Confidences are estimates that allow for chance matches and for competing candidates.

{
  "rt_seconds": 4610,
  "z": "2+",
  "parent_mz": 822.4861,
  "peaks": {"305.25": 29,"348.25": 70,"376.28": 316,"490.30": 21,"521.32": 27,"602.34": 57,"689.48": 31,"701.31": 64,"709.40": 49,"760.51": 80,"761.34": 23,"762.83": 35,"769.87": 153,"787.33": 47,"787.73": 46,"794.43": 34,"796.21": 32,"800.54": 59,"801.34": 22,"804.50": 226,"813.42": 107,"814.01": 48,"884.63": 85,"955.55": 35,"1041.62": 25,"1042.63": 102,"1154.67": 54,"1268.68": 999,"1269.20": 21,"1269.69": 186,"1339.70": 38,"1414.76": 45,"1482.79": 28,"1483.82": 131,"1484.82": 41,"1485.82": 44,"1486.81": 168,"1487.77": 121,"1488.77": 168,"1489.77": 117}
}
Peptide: [TMTpro]-APESAPALITTLR
Confidence: confident
Modifications: a TMTpro tag on the N-terminus; Theoretical neutral mass: 1642.9579 Da; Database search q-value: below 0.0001; Protein match: Adenylosuccinate lyase (KY5_6790, A0A291QJR5); Protein's organism: Streptomyces formicae; Residues the ladder does not order: P2-E3, A7-L8, T10-R13
Peak identities:
y12: 1268.68
b1: 376.28
parent-H2O++: 813.42
y10: 1042.63
y8: 884.63
b5: 760.51
a1: 348.25
b3: 602.34
y7: 787.33
y9: 955.55
b4: 689.48
b8: 1041.62
b5 13C: 761.34
y4: 490.30

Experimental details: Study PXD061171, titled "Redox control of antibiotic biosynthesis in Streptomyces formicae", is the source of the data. The sample material stems from Streptomyces formicae. Sample details: material: whole-cell biomass; medium: SFM agar; time: 5 days growth. The peptides come from proteins digested with trypsin. The instrument was Orbitrap Eclipse, and the fragmentation method was CID. Fragment tolerance: 0.5 m/z.